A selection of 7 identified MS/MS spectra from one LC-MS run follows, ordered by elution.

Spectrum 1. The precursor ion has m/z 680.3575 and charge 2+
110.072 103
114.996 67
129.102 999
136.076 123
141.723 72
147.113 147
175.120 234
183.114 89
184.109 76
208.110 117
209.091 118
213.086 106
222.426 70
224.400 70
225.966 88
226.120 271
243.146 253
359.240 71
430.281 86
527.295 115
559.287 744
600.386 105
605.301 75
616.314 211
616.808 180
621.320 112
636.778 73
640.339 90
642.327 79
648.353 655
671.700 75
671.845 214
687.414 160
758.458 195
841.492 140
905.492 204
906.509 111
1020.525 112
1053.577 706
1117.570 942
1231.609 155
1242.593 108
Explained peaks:
175.120 y1
359.240 y3
430.281 y4
600.386 y6
687.414 y7
758.458 y8
905.492 y9
1020.525 y10
1117.570 y11
559.287 y11++
1231.609 y12
616.314 y12++
243.146 b2
841.492 y9-CH4SO
1053.577 y11-CH4SO
226.120 b2-NH3
671.845 prec-NH3++
213.086 internal-PD
Putative peptide: KNPDM[+15.9949]ASAVAAIR (99%)
Modifications: oxidation on M5
Precursor error: +2.1 ppm
Order taken from the database: A8-V9, A11-I12

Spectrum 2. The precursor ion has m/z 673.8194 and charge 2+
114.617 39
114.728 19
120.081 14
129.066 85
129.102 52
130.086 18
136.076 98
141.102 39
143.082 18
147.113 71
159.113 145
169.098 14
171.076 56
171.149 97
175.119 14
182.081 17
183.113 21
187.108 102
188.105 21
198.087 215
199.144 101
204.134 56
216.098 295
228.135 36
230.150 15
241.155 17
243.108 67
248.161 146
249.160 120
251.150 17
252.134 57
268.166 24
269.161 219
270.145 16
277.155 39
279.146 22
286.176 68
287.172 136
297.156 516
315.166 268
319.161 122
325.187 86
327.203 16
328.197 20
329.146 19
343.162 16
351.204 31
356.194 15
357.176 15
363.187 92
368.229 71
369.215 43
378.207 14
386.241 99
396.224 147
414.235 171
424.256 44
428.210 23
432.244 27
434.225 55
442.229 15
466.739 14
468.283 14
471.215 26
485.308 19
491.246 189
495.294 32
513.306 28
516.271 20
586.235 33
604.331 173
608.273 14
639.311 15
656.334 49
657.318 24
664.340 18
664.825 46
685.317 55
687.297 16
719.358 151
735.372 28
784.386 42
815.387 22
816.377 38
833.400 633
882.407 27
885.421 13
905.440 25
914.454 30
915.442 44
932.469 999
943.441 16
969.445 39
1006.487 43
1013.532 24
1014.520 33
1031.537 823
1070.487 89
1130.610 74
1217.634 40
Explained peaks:
147.113 y1
735.372 y6
882.407 y7
969.445 y8
1070.487 y9
277.155 b2
378.207 b3
129.102 y1-H2O
130.086 y1-NH3
905.440 y8-CH4SO
1006.487 y9-CH4SO
608.273 y10-H2O++
249.160 a2
664.825 prec-H2O++
136.076 immonium Y
Putative peptide: LYTSM[+15.9949]SDC[+57.0215]LIK (90%)
Modifications: oxidation on M5 and carbamidomethylation on C8
Precursor error: -1.1 ppm
Source protein: Mitochondrial glutamate carrier 1 (slc25a22a, A0A8D3BRL4)
Order taken from the database: L1-Y2, S6-I10
Probably mixed in: GASVVVNDLGADTK/2 at m/z 673.35, with b2 129.066, b3 216.098, y2 248.161, b4 315.166, y3 363.187, b5 414.235, y4 434.225, y5 491.246, b6 513.306, y6 604.331, y7 719.358, y8 833.400, y9 932.469, y10 1031.537, y11 1130.610, y12 1217.634

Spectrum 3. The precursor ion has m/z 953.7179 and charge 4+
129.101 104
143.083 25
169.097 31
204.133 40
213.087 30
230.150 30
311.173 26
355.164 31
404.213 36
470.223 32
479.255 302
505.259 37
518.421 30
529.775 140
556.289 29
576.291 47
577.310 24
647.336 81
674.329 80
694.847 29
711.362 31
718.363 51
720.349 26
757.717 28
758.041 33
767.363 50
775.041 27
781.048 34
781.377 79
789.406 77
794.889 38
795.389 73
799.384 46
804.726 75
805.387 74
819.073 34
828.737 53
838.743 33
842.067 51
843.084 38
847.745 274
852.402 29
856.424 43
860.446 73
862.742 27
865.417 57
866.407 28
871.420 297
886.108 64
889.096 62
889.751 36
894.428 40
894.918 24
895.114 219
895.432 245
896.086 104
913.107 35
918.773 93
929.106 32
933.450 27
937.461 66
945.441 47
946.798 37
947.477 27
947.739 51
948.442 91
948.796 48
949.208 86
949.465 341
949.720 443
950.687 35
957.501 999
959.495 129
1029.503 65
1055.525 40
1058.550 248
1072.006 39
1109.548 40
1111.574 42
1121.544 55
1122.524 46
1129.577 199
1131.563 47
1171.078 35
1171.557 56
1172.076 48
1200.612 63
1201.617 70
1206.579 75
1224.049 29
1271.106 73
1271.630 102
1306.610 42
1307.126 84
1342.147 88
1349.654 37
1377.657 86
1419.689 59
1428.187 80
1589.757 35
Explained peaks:
204.133 y2
404.213 y4
505.259 y5
576.291 y6
647.336 y7
718.363 y8
789.406 y9
860.446 y10
957.501 y11
479.255 y11++
1058.550 y12
529.775 y12++
1129.577 y13
1200.612 y14
1072.006 y24++
757.717 y25+++
865.417 y28+++
470.223 b4
767.363 b7
1121.544 b10
674.329 b12++
1029.503 b19++
1171.078 b22++
781.048 b22+++
1206.579 b23++
804.726 b23+++
1271.106 b24++
847.745 b24+++
1306.610 b25++
871.420 b25+++
1342.147 b26++
895.114 b26+++
1377.657 b27++
918.773 b27+++
1428.187 b28++
129.101 y1-H2O
1111.574 y13-H2O
556.289 y13-H2O++
948.442 y22-NH3++
1419.689 b28-NH3++
213.087 a2
949.208 prec-H2O++++
949.465 prec-NH3++++
143.083 internal-AA
169.097 internal-PA
230.150 internal-TK
311.173 internal-PAAA
355.164 internal-APDA
781.377 b22+++ isotope
949.720 prec-NH3++++ isotope
1201.617 y14 isotope
Putative peptide: [-17.0265]-QETKPAEEPKPEPPKTESAPDAAEAAATPAAAAATAEGK (99%)
Modifications: cyclisation to pyroglutamate on the N-terminus
Precursor error: -0.3 ppm
Order taken from the database: Q1-K4, P5-E7, E8-K10, T16-A19, P20-A22, A36-E37, G38-K39

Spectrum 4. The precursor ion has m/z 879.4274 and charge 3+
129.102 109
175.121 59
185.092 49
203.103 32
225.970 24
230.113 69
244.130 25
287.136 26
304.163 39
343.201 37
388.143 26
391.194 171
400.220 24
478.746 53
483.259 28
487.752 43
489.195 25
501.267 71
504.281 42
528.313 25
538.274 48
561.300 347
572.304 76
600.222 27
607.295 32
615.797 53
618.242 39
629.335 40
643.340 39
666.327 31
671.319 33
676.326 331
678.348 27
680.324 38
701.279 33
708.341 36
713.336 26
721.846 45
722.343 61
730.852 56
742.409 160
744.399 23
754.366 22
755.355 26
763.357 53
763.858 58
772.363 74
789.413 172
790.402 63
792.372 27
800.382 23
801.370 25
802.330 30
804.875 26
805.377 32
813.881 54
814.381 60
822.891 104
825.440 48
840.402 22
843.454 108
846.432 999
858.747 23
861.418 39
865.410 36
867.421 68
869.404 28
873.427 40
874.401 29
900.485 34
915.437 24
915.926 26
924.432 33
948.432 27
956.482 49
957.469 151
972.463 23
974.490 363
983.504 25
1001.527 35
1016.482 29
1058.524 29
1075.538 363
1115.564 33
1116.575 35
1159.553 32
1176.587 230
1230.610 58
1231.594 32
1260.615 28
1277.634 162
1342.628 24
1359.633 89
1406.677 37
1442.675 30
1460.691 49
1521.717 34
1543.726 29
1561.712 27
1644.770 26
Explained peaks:
175.121 y1
304.163 y2
391.194 y3
504.281 y4
561.300 y5
676.326 y6
789.413 y7
846.432 y8
974.490 y9
487.752 y9++
1075.538 y10
538.274 y10++
1176.587 y11
1277.634 y12
1406.677 y13
1521.717 y14
343.201 b3
400.220 b4
501.267 b5
572.304 b6
629.335 b7
742.409 b8
843.454 b9
900.485 b10
1001.527 b11
1115.564 b12
1230.610 b13
615.797 b13++
1359.633 b14
680.324 b14++
1460.691 b15
730.852 b15++
1561.712 b16
924.432 b19++
1231.594 b25++
287.136 y2-NH3
244.130 y4-NH3++
956.482 y9-H2O
957.469 y9-NH3
478.746 y9-H2O++
1058.524 y10-NH3
1159.553 y11-NH3
1260.615 y12-NH3
483.259 b5-H2O
825.440 b9-H2O
983.504 b11-H2O
607.295 b13-NH3++
1342.628 b14-NH3
671.319 b14-H2O++
1442.675 b15-H2O
721.846 b15-H2O++
722.343 b15-NH3++
1543.726 b16-H2O
772.363 b16-H2O++
1644.770 b17-H2O
822.891 b17-H2O++
915.437 b19-H2O++
915.926 b19-NH3++
972.463 b20-NH3++
873.427 prec-H2O+++
185.092 internal-TT-H2O
203.103 internal-TT
230.113 internal-TQ
1116.575 b12 isotope
Putative peptide: VDKGTAGLTGTNDETTTQGLDGLSER (99%)
Modifications: none
Precursor error: +1.2 ppm
Order taken from the database: V1-K3

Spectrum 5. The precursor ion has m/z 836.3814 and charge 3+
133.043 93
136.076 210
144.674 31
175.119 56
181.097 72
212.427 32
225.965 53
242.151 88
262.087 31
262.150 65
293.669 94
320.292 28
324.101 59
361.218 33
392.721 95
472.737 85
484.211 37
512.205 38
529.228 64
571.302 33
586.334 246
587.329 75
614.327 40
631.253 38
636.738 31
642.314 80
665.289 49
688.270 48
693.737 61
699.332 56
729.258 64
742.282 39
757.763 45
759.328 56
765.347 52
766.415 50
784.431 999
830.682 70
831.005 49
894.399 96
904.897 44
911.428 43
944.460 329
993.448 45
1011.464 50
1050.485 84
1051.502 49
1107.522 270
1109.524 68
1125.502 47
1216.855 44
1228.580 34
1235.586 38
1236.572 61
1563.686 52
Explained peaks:
175.119 y1
262.150 y2
361.218 y3
586.334 y5
293.669 y5++
784.431 y7
392.721 y7++
944.460 y8
472.737 y8++
1107.522 y9
1235.586 y11
904.897 y17++
242.151 b2
529.228 b5
642.314 b6
699.332 b7
1011.464 b10
1125.502 b12
1563.686 b16
766.415 y7-H2O
512.205 b5-NH3
993.448 b10-H2O
1050.485 b11-H2O
262.087 internal-GGM[+15.9949]
324.101 internal-YC[+57.0215]
133.043 immonium C(cam)
136.076 immonium Y
Putative peptide: LQDGDLGPNTGGM[+15.9949]GAYC[+57.0215]PTPQVSR (99%)
Modifications: oxidation on M13 and carbamidomethylation on C17
Precursor error: +0.3 ppm
Order taken from the database: L1-Q2, D3-D5, P8-T10, G14-A15, P18-T19, P20-Q21

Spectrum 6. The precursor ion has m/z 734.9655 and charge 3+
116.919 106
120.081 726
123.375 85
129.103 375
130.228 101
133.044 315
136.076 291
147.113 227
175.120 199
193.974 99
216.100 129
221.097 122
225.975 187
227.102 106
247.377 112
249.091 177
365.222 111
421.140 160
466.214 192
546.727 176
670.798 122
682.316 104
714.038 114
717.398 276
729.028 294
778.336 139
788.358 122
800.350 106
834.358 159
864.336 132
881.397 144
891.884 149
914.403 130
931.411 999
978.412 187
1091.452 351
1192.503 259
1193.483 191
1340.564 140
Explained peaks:
147.113 y1
834.358 y6
931.411 y7
466.214 y7++
1091.452 y8
891.884 y14++
249.091 b2
421.140 b4
864.336 b8
129.103 y1-H2O
221.097 a2
216.100 internal-SQ
120.081 immonium F
133.044 immonium C(cam)
Putative peptide: M[+15.9949]TGDLDSQFTC[+57.0215]PFC[+57.0215]NHEK (90%)
Modifications: oxidation on M1, carbamidomethylation on C11 and carbamidomethylation on C14
Precursor error: -3.2 ppm
Order taken from the database: M1-T2, G3-D4, L5-Q8, F9-T10, F13-E17

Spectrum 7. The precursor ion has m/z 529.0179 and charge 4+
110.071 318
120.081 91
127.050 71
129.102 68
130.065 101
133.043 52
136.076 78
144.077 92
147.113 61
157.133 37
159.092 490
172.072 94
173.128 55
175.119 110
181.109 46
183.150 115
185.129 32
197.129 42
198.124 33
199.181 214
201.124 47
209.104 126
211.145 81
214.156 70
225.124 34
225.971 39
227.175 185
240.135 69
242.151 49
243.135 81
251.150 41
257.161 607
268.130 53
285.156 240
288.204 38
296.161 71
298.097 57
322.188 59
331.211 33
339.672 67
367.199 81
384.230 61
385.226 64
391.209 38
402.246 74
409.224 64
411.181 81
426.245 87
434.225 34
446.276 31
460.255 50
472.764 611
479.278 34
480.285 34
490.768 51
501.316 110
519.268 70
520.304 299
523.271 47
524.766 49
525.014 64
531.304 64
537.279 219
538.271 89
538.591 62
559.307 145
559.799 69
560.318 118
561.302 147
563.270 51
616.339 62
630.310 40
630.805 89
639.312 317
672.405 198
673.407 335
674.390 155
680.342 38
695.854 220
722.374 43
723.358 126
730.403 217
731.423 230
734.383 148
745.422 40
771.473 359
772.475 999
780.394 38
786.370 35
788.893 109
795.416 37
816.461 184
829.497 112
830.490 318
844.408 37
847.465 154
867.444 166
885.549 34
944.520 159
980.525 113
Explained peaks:
175.119 y1
288.204 y2
402.246 y3
501.316 y4
616.339 y5
867.444 y7
434.225 y7++
980.525 y8
490.768 y8++
639.312 y10++
695.854 y11++
788.893 y12++
209.104 b2
322.188 b3
409.224 b4
537.279 b5
723.358 b6
630.310 y10-H2O++
630.805 y10-NH3++
844.408 y13-NH3++
391.209 b4-H2O
519.268 b5-H2O
181.109 a2
524.766 prec-NH3++++
411.181 internal-LC[+57.0215]H
110.071 immonium H
133.043 immonium C(cam)
159.092 immonium W
525.014 prec-NH3++++ isotope
Putative peptide: HALSQWLC[+57.0215]HLHNDVNIR (99%)
Modifications: carbamidomethylation on C8
Precursor error: -0.5 ppm
Source protein: Sulfhydryl oxidase (GFER, A0A2U9CSL6)
Order taken from the database: H1-A2, C8-H9, H11-N12

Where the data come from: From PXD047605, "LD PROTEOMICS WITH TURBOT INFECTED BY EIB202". The material is from Scophthalmus maximus. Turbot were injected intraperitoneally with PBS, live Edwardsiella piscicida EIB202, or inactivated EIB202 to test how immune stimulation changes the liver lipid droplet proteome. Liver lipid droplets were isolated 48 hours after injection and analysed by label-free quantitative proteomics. The sample: material: liver lipid droplets; time: 48 hours post-injection; treatment: PBS injection (control). Enzyme: trypsin. Instrument: Q Exactive HF (fragmentation by HCD).